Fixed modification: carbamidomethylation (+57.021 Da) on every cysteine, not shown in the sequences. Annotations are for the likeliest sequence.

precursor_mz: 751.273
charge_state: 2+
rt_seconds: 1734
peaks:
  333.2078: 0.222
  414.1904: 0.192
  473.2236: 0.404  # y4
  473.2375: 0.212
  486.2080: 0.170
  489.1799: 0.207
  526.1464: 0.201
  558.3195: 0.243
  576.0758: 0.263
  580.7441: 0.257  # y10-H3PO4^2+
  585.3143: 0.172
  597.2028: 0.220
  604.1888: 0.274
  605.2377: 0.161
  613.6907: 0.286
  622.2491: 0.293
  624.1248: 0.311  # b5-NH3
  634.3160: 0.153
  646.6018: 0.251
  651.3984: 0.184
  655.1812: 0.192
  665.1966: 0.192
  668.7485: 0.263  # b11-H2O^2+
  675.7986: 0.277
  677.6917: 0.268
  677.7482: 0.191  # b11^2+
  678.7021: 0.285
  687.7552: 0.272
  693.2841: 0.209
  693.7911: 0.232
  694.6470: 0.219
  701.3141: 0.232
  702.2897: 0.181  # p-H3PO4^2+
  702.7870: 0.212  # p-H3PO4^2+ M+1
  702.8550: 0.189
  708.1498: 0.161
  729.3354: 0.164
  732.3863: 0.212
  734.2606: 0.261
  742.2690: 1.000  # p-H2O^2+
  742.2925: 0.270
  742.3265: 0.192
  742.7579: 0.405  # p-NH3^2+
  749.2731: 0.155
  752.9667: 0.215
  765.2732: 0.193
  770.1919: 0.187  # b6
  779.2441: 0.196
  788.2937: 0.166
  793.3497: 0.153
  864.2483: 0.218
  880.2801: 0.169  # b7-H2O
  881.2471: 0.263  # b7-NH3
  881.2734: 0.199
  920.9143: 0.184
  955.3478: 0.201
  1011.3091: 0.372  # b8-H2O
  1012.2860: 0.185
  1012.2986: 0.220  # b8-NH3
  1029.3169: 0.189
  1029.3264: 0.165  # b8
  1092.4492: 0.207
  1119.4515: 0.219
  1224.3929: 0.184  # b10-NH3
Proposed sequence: QDS[+79.9663]DDEKMPDLE (0.50)
Measured neutral mass: 1500.531 Da

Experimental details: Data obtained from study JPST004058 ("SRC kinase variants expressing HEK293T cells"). Species of origin: Homo sapiens. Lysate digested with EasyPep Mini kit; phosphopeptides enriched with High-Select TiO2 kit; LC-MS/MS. Conditions of this sample: strain: HEK293T; material: cell lysate; extract: TiO2 phosphopeptide enrichment. The protease used was trypsin.